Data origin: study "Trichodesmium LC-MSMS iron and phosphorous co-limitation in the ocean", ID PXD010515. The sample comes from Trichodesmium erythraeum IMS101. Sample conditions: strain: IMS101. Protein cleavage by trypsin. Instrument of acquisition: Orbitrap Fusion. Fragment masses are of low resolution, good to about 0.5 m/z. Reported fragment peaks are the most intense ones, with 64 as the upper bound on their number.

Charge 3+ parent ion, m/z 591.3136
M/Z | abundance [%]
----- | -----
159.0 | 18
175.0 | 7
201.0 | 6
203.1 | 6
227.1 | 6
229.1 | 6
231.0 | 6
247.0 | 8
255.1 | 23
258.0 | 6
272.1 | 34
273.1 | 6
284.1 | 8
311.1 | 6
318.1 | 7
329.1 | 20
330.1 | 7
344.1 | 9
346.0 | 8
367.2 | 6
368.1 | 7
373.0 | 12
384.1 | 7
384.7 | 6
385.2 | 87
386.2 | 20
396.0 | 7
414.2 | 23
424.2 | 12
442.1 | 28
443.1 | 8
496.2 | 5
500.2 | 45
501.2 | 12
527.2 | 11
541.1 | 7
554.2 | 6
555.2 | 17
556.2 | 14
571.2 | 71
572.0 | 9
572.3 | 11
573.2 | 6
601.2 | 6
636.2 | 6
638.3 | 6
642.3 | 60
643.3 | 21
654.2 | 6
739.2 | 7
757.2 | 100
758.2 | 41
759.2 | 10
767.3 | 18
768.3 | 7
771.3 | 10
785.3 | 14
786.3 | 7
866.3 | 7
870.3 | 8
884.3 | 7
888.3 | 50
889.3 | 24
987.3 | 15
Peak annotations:
| m/z | ion |
|---|---|
| 159.0 | b2 |
| 175.0 | y1 |
| 255.1 | y2-NH3 or b3-NH3 |
| 272.1 | y2 or b3 |
| 311.1 | b4-H2O |
| 329.1 | b4 |
| 367.2 | y3-H2O |
| 368.1 | y3-NH3 |
| 384.1 | b8-H2O^2 |
| 385.2 | y3 |
| 386.2 | y3 iso1 |
| 414.2 | a5 |
| 424.2 | b5-H2O |
| 442.1 | b5 |
| 443.1 | b5 iso1 |
| 500.2 | y4 |
| 501.2 | y4 iso1 |
| 527.2 | a6 |
| 554.2 | y5-NH3 |
| 555.2 | b6 |
| 571.2 | y5 |
| 638.3 | b7-H2O |
| 642.3 | y6 |
| 643.3 | y6 iso1 |
| 739.2 | y7-H2O |
| 757.2 | y7 |
| 758.2 | y7 iso1 |
| 767.3 | b8-H2O |
| 768.3 | b8-H2O iso1 |
| 785.3 | b8 |
| 786.3 | b8 iso1 |
| 866.3 | b9-H2O |
| 870.3 | y8-H2O |
| 884.3 | b9 |
| 888.3 | y8 |
| 889.3 | y8 iso1 |
| 987.3 | y9 |
Possible peptides:
#1 TGLGIITEVMDAADLPR, confident
Error: +0.2 ppm | Backbone bonds with an ion: 12 of 16 | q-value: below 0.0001 | Protein's organism: Trichodesmium erythraeum | Measured neutral mass: 1770.919 Da | Order not fixed by the main ion series: T1-G2, L3-G4, T7-E8, L15-P16